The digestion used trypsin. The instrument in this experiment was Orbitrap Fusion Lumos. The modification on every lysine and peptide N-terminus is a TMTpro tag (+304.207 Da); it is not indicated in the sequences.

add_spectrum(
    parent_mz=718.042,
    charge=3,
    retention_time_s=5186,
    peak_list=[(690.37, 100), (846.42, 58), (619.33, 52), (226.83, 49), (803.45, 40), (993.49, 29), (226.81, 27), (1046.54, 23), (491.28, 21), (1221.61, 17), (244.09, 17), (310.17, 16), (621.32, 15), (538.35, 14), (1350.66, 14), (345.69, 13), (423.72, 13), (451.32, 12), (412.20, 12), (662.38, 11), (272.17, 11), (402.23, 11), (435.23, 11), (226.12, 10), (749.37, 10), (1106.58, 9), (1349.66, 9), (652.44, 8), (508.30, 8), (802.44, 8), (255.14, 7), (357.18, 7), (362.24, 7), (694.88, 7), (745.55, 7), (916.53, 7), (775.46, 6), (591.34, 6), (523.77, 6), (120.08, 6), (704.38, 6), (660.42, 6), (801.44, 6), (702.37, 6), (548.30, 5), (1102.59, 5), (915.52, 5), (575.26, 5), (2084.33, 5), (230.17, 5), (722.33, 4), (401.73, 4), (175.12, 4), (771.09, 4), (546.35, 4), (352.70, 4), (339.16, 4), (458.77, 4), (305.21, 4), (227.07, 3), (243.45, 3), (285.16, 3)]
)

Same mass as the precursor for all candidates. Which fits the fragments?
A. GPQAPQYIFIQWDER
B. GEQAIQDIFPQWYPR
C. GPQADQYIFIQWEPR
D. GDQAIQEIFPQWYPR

Answer: B, GEQAIQDIFPQWYPR.

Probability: 0.99
Labelled peaks:
ion	m/z
y1	175.12
y2	272.17
y3	435.23
y4	621.32
y5	749.37
y6	846.42
y6++	423.72
y7	993.49
y8	1106.58
y9	1221.61
y10	1349.66
b1	362.24
b2	491.28
b3	619.33
b4	690.37
b5	803.45
b7	1046.54
y2-NH3	255.14
a3	591.34
a4	662.38
a5	775.46
internal-PQ	226.12
internal-QD	244.09
internal-IQD	357.18
internal-PQW	412.20
internal-PQWY	575.26
immonium F	120.08
whole tag	305.21
y10 isotope	1350.66